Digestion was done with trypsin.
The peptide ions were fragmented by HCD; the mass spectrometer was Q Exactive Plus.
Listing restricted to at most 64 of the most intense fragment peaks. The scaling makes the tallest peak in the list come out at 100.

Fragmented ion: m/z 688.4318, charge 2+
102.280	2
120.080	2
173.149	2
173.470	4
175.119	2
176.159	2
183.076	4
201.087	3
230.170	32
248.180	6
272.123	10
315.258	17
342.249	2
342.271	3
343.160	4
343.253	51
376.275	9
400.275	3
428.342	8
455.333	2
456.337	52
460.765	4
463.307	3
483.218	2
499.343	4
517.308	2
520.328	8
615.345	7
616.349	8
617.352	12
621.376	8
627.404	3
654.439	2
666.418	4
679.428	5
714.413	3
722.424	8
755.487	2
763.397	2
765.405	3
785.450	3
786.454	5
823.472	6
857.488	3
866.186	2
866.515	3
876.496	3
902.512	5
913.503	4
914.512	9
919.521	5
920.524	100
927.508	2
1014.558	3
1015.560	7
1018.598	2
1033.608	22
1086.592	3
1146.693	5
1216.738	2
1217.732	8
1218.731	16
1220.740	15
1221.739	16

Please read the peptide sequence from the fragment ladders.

Precursor neutral mass is 1374.849 Da (m/z 688.4318, charge state 2+).

Beginning at water plus a proton (19.018), read the y ions from the C-terminus:
y1 376.275: +357.257 = K(+229.16)
y2 463.307: +87.032 = S
y3 520.328: +57.021 = G
y4 621.376: +101.048 = T
y5 722.424: +101.048 = T
y6 823.472: +101.048 = T
y7 920.524: +97.052 = P
y8 1033.608: +113.084 = L/I
From the last y ion up to MH+: 342.25 = L/I with the terminal +229.16

With a proton (1.007) as the starting point, the b ladder from the N-terminus reads:
b1 343.253: +342.246 = L/I with the terminal +229.16
b2 456.337: +113.084 = L/I
b4 654.439: +198.102 = possibly P + T (order not shown)
b5 755.487: +101.048 = T

The peptide assignment is (tmt)-IIPTTTGSK(tmt), for which the calculated mass is 1374.849 Da. The steps do not tell L from I, so the letters chosen there are not shown by the ladders.

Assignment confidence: 99%
Annotated peaks: [(920.524, "y7"), (456.337, "b2"), (343.253, "b1"), (230.170, "intact tag"), (1033.608, "y8"), (315.258, "a1"), (376.275, "y1"), (722.424, "y5"), (520.328, "y3"), (428.342, "a2"), (621.376, "y4"), (823.472, "y6"), (679.428, "prec-H2O++"), (902.512, "y7-H2O"), (460.765, "y7++"), (463.307, "y2"), (517.308, "y8++"), (654.439, "b4"), (755.487, "b5")]